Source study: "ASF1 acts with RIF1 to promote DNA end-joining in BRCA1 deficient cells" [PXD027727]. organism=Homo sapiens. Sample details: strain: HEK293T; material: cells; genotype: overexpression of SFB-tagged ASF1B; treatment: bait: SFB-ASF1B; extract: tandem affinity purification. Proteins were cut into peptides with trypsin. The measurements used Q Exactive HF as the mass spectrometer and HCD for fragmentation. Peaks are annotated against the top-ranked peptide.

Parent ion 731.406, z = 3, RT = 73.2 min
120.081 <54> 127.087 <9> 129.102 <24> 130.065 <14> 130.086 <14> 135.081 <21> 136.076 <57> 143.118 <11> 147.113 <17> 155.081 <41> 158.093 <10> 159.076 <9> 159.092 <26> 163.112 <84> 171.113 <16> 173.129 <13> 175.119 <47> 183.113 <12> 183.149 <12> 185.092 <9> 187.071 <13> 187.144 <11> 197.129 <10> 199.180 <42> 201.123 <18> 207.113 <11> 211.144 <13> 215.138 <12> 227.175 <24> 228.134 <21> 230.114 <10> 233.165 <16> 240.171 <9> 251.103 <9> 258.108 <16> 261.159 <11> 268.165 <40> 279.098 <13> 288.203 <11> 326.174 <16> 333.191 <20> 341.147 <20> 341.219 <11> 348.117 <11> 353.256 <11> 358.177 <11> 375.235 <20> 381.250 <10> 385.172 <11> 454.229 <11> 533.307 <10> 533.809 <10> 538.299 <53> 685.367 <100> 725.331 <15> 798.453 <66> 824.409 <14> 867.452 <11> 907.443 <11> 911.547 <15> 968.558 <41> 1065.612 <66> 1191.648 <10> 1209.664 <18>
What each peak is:
m/z 120.081: imm(F)
m/z 127.087: internal PG-CO
m/z 136.076: imm(Y)
m/z 143.118: internal LG-CO
m/z 155.081: internal PG
m/z 158.093: y1-NH3
m/z 171.113: internal LG
m/z 173.129: internal SL-CO
m/z 175.119: y1
m/z 183.113: internal SL-H2O
m/z 185.092: internal SP
m/z 187.144: internal TL-CO
m/z 197.129: internal TL-H2O
m/z 199.180: a2
m/z 201.123: internal SL
m/z 215.138: internal TL
m/z 227.175: b2
m/z 228.134: internal LN
m/z 233.165: internal LF-CO
m/z 251.103: internal YS
m/z 261.159: internal LF
m/z 268.165: internal PGL
m/z 288.203: y2
m/z 341.219: b3
m/z 375.235: y3
m/z 381.250: internal PGLL
m/z 533.307: y9 2+
m/z 533.809: y9 2+ 13C
m/z 538.299: y4
m/z 685.367: y5
m/z 798.453: y6
m/z 867.452: b8-NH3
m/z 968.558: y8
m/z 1065.612: y9
m/z 1191.648: y11-H2O
m/z 1209.664: y11
Leading candidate: LLNETLGE[+14.0157]VGSPGLLFYSLR
Confidence: 45%
Other possibilities: LLNE[+14.0157]TLGEVGSPGLLFYSLR 45%
Too few site-determining ions to place the modification firmly.
From protein: Importin-4 (IPO4, Q8TEX9)
Species: Homo sapiens
Neutral mass: 2191.196 Da